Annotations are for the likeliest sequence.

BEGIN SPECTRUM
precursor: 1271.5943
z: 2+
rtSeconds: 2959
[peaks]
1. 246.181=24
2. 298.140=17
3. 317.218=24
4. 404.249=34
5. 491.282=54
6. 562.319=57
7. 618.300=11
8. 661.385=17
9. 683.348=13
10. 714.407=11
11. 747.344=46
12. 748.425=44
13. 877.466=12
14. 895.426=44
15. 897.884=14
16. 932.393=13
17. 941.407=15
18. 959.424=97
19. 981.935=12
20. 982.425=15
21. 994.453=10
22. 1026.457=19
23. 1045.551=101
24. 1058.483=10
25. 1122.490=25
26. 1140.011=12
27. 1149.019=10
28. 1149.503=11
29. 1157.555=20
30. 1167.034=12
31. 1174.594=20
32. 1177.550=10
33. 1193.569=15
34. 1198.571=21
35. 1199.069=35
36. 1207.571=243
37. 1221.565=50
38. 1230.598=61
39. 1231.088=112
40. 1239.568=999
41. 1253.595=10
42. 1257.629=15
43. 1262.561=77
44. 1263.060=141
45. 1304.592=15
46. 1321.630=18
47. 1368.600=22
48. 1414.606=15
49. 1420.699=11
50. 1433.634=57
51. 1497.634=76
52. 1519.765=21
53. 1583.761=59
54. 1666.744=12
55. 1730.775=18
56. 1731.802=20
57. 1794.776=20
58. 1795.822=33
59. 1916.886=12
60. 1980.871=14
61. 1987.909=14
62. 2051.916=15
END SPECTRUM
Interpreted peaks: 246.181 (y2+ +VK), 317.218 (y3+ +A), 404.249 (y4+ +S), 491.282 (y5+ +S), 562.319 (y6+ +A), 661.385 (y7+ +V), 748.425 (y8+ +S), 877.466 (y9+ +E), 1045.551 (y11+ +PA), 1174.594 (y12+ +E), 1321.630 (y13+ +M[Oxidation]), 1420.699 (y14+ +V), 1583.761 (y15+ +Y), 1795.822 (y17+ +PD), 618.300 (b5+), 747.344 (b6+ +E), 959.424 (b8+ +PD), 1122.490 (b9+ +Y), 1221.565 (b10+ +V), 1368.600 (b11+ +M[Oxidation]), 1497.634 (b12+ +E), 1794.776 (b15+ +PAE), 897.884 (b15++), 941.407 (b16++ +S), 1980.871 (b17+ +V), 2051.916 (b18+ +A), 1026.457 (b18++), 1149.019 (b21++ +SSA), 1157.555 (y12-NH3+), 1257.629 (y13-CH4SO+), 1304.592 (y13-NH3+), 1519.765 (y15-CH4SO+), 298.140 (b3-NH3+), 683.348 (b6-CH4SO+), 895.426 (b8-CH4SO+), 1058.483 (b9-CH4SO+), 1433.634 (b12-CH4SO+), 1730.775 (b15-CH4SO+), 932.393 (b16-H2O++), 981.935 (b17-H2O++), 982.425 (b17-NH3++), 1987.909 (b18-CH4SO+), 1140.011 (b21-H2O++), 1193.569 (a10+)
Peptide: NTVM[Oxidation]REPDYVM[Oxidation]EPAESVASSAVK
Est. probability: 0.99
Could also be: none close
Calculated mass: 2541.1727 Da
Matched intensity: 41%
Bonds covered: 15 of 22
Source protein: Pyruvate kinase (Esi_0349_0012, D7FYR2)
Taxon: Ectocarpus siliculosus

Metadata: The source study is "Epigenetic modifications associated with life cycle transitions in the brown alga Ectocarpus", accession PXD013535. Biological source: Ectocarpus siliculosus. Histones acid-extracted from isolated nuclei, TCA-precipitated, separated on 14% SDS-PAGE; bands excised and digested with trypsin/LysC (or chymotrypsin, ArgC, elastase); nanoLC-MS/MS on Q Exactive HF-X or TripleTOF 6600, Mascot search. Proteolysis: trypsin. These are HCD spectra acquired on Q Exactive HF-X.